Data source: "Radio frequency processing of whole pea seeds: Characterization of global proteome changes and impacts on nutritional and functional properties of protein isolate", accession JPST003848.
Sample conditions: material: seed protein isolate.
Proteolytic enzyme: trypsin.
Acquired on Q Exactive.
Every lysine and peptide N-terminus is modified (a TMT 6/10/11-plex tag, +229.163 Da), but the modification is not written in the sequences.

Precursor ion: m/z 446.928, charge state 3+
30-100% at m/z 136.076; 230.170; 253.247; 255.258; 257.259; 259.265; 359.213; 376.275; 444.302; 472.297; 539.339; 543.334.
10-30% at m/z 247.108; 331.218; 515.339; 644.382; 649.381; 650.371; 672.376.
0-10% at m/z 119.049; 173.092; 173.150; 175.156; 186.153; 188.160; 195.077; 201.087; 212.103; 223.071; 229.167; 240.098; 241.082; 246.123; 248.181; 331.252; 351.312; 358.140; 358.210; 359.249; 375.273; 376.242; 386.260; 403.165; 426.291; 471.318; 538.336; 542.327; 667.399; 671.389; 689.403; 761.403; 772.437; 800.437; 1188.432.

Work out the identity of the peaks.
376.275 y1 +K
539.339 y2 +Y
667.399 y3 +Q
359.213 b1 +E
472.297 b2 +I
543.334 b3 +A
672.376 b4 +E
800.437 b5 +Q
359.249 y1-NH3
650.371 y3-NH3
331.218 a1
444.302 a2
515.339 a3
644.382 a4
772.437 a5
173.092 internal-AE-CO
201.087 internal-AE
136.076 immonium Y
230.170 tag ion

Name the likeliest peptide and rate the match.
1. EIAEQYK - secure, 99%

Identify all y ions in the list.
y1, y2 and y3.

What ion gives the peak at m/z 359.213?
Peak at m/z 359.213, assigned b1: the first residue (E), charge 1+.